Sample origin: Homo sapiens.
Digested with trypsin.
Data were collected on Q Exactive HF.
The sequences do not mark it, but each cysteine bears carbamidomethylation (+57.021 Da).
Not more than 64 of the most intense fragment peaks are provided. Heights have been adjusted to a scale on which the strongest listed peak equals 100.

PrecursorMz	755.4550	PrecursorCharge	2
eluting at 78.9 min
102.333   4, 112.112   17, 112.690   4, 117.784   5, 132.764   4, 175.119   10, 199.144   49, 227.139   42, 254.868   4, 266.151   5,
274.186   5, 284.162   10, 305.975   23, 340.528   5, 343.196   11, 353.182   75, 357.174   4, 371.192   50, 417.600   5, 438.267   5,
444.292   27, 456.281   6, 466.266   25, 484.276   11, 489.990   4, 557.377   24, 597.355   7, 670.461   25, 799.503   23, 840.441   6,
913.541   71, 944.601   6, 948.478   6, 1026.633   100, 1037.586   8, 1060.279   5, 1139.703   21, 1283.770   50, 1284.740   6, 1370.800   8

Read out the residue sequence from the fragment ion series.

The precursor is at m/z 755.4550, its charge is 2+, and its neutral mass is 1508.895 Da.

y series, read from the C-terminus, starting from water plus a proton (19.018):
y1 175.119: +156.101 = R
y2 274.186: +99.067 = V
y4 444.292: +170.106 = maybe A + V, or G + L/I; order not shown
y5 557.377: +113.085 = L/I
y6 670.461: +113.084 = L/I
y7 799.503: +129.042 = E
y8 913.541: +114.038 = N
y9 1026.633: +113.092 = L/I
y10 1139.703: +113.070 = L/I
y12 1283.770: +144.067 = maybe G + S; order not shown
y13 1370.800: +87.030 = S
Taking the last y ion from MH+ leaves 139.10 = L/I with the terminal +26.02

We read the b series from the N-terminus, starting from a proton (1.007):
b(n) 227.139: +226.132 = an open gap
b(n) 284.162: +57.023 = G
b(n) 371.192: +87.030 = S
b(n) 484.276: +113.084 = L/I
b(n) 597.355: +113.079 = L/I
b(n) 840.441: +243.086 = maybe D + Q, or E + N, or G + W; order not shown

These steps get as far as [Delta:H(2)C(2)]-LSGSLLNELL[gap 170.106]VR, leaving the gaps open. Each L may be isoleucine.

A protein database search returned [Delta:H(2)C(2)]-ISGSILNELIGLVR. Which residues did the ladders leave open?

GL accounts for the 170.106 gap (calc. 170.106).
Calculated mass 1508.893 Da; observed 1508.895 Da.

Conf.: 0.85
Annotation: 112.11 (a1) | 175.12 (y1) | 199.14 (a2) | 227.14 (b2) | 266.15 (b3-H2O) | 274.19 (y2) | 284.16 (b3) | 343.20 (a4) | 353.18 (b4-H2O) | 357.17 (internal LNE) | 371.19 (b4) | 444.29 (y4) | 456.28 (a5) | 466.27 (b5-H2O) | 484.28 (b5) | 557.38 (y5) | 597.36 (b6) | 670.46 (y6) | 799.50 (y7) | 840.44 (b8) | 913.54 (y8) | 1026.63 (y9) | 1139.70 (y10) | 1283.77 (y12) | 1370.80 (y13)